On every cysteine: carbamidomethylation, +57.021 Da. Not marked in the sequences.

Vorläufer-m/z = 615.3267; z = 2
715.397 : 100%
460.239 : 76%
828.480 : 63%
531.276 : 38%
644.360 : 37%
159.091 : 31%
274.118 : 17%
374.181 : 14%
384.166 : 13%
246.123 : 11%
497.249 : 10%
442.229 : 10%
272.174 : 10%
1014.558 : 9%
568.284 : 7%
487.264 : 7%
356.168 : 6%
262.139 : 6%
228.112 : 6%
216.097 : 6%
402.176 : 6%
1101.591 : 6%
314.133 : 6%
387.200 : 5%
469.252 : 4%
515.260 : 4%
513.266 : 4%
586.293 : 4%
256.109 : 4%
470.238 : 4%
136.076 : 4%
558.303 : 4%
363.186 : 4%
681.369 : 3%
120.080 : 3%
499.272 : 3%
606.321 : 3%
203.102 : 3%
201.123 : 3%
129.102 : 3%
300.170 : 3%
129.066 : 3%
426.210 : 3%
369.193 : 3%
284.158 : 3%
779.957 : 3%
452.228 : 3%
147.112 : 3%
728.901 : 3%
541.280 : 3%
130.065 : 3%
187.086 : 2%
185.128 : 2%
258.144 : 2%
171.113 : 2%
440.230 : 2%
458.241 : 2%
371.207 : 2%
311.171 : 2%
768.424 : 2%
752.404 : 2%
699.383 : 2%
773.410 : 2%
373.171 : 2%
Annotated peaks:
147.112,y1 +K
262.139,y2 +D
363.186,y3 +T
460.239,y4 +P
531.276,y5 +A
644.360,y6 +L
715.397,y7 +A
828.480,y8 +L
1014.558,y9 +W
1101.591,y10 +S
129.066,b2 +GA
216.097,b3 +S
402.176,b4 +W
515.260,b5 +L
586.293,b6 +A
699.383,b7 +L
129.102,y1-H2O
442.229,y4-H2O
513.266,y5-H2O
499.272,y9-NH3^2+
384.166,b4-H2O
497.249,b5-H2O
568.284,b6-H2O
681.369,b7-H2O
752.404,b8-H2O
374.181,a4
487.264,a5
558.303,a6
606.321,prec-H2O^2+
185.128,internal LA
246.123,internal SW-CO
256.109,internal SW-H2O
272.174,internal WL-CO
274.118,internal SW
300.170,internal WL
314.133,internal PTD
369.193,internal SWL-H2O
371.207,internal WLA
387.200,internal SWL
458.241,internal ASWL
159.091,imm(W)
Candidates:
#1 GASWLALAPTDK, confident
Modified residues: none
Elemental formula: C56H88N14O17
Precursor error: -5.2 ppm
Share of listed intensity explained: 89%
Measured neutral mass: 1228.639 Da
Order not shown by the fragments: G1-A2

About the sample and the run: Proteolysis: trypsin. MS/MS on LTQ Orbitrap Elite, fragmentation by HCD.